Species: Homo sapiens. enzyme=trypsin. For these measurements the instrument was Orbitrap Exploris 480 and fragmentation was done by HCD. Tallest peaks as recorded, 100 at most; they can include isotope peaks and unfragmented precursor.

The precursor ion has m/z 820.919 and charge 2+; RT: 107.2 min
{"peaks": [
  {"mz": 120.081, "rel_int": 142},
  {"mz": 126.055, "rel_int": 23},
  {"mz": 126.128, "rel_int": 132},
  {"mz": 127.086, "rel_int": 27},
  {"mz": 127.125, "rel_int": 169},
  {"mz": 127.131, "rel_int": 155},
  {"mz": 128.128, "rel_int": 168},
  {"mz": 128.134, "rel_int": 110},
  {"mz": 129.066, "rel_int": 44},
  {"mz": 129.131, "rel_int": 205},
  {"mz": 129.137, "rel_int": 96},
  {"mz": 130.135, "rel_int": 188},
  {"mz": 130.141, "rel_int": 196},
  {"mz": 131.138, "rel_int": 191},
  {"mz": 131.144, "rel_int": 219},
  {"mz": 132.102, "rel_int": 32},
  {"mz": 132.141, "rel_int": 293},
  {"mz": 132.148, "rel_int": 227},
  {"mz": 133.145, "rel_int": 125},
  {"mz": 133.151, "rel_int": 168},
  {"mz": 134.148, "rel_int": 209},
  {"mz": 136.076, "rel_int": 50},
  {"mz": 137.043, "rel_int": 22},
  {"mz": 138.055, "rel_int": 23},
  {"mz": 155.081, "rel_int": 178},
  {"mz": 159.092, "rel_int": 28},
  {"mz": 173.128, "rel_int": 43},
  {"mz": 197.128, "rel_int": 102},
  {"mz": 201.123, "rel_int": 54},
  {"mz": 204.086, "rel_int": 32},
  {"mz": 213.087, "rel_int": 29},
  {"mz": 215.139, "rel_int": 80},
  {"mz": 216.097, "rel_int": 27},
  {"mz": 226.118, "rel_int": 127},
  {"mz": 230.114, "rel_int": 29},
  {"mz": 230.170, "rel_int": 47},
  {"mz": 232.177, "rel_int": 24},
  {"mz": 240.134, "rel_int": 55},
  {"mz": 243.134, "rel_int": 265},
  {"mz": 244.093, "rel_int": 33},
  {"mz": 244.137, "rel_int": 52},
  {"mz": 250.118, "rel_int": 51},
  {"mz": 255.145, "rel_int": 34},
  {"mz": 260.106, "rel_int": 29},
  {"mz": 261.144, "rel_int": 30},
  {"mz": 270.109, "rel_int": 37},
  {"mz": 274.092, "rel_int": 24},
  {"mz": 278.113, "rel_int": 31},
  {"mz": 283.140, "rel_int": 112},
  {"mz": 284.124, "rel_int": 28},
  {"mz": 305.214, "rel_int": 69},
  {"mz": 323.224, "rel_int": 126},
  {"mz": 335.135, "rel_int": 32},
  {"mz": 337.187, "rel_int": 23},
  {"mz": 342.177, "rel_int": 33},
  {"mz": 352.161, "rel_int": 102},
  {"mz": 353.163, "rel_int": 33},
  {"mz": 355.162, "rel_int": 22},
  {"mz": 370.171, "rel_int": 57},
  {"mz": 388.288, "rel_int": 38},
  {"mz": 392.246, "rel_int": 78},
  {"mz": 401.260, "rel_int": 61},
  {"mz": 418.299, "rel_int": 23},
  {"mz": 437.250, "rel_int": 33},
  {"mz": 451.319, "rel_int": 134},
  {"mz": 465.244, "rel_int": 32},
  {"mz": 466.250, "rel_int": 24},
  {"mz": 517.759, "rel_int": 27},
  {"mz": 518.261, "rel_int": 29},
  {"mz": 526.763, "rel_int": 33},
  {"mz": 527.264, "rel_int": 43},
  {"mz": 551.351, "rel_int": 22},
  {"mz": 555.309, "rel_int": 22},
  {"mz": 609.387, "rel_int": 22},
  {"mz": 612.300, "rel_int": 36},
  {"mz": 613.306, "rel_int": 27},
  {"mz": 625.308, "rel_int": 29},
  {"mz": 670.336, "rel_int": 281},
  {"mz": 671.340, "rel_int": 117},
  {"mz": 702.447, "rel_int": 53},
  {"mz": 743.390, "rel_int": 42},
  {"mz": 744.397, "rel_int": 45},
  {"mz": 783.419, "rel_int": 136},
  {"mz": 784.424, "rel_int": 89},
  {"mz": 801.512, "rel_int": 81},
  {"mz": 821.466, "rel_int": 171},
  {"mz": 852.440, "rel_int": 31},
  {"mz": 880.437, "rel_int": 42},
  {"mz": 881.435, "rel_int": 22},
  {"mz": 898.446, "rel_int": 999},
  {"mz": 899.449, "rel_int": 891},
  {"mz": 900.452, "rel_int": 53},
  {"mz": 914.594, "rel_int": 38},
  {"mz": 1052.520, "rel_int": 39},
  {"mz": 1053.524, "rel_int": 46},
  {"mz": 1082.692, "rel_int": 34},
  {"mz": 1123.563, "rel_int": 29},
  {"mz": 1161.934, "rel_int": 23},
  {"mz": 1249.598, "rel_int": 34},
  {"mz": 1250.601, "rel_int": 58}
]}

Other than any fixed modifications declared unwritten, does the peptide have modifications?
Reportable modification: yes; a TMTpro tag on the N-terminus.

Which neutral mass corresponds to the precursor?
M = (m/z − 1.00728) × 2 = 1639.823 Da.

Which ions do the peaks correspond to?
261.144 = y(2) +EI, 743.390 = y(8), 1249.598 = y(12), 392.246 = b(1) +[TMTpro]-S, 555.309 = b(2) +Y, 670.336 = b(3) +D, 783.419 = b(4) +L, 898.446 = b(5) +D, 1052.520 = b(7) +PG, 1123.563 = b(8) +A, 243.134 = y(2)-18, 880.437 = b(5)-18, 216.097 = internal AGS, 226.118 = internal PGA, 270.109 = internal DPG, 283.140 = internal PGAG, 370.171 = internal PGAGS, 136.076 = imm Y, 305.214 = intact tag, 126.128 = reporter, 127.125 = reporter, 127.131 = reporter, 128.128 = reporter, 128.134 = reporter, 129.131 = reporter, 129.137 = reporter, 130.135 = reporter, 130.141 = reporter, 131.138 = reporter, 131.144 = reporter, 132.141 = reporter, 132.148 = reporter, 133.145 = reporter, 133.151 = reporter, 134.148 = reporter, 244.137 = y(2)-18 13C, 671.340 = b(3) 13C, 784.424 = b(4) 13C, 881.435 = b(5)-18 13C, 899.449 = b(5) 13C, 900.452 = b(5) 13C2, 1053.524 = b(7) 13C

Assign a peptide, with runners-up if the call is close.
[TMTpro]-SYDLDPGAGSLEI (prob. 0.99)

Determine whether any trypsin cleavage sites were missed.
It has none.

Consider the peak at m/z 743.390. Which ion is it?
The signal at m/z 743.390 corresponds to y(8), namely the last 8 residues (PGAGSLEI), charge 1+.

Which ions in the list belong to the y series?
y2, y8 and y12.

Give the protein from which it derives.
Apolipoprotein F (APOF, Q13790), residues 314 to 326.